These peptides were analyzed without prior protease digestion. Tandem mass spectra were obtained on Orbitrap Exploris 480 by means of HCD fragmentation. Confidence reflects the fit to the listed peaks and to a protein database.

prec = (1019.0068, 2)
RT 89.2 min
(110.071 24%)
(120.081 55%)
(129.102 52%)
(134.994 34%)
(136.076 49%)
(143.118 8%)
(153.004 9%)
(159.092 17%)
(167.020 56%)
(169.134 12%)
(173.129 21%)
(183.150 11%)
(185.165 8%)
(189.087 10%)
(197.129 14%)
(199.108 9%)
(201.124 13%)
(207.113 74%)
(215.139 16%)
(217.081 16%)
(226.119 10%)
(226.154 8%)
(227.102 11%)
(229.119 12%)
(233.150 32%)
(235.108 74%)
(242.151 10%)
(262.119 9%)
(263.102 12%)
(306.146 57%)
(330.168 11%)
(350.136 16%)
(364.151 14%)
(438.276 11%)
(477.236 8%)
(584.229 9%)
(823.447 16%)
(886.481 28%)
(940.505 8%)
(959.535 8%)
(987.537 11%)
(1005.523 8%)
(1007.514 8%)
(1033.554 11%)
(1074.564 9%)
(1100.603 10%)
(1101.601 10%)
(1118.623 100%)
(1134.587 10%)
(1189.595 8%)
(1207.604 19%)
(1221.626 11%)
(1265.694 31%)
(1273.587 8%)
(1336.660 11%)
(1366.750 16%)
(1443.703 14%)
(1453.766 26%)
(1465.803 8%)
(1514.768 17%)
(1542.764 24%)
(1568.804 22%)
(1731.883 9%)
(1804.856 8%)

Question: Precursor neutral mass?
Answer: Computed: 2035.999 Da. Method: (m/z − 1.00728) × 2.

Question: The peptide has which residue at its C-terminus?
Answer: L/I, leucine or isoleucine.

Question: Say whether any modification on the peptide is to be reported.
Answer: The answer is no.

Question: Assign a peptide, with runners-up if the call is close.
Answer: SFAYDSTFPTRGLVFDTL
Probability correct: 0.99

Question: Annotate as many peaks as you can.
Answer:
1118.62	y10+
235.11	b2+
207.11	a2+
306.15	b3+
120.08	Imm-F
136.08	Imm-Y
233.15	y2+
1265.69	y11+
1453.77	y13+
1542.76	b14+
1568.80	y14+
1514.77	a14+
217.08	internal-DT
215.14	y2-H2O+
350.14	internal-AYD
1366.75	y12+
364.15	internal-FDT
1443.70	b13+
263.10	internal-FD
330.17	y3-H2O+
1101.60	y10-NH3+
189.09	internal-ST
1100.60	y10-H2O+
199.11	internal-PT
477.24	y4-H2O+
1804.86	b16+
1273.59	b11+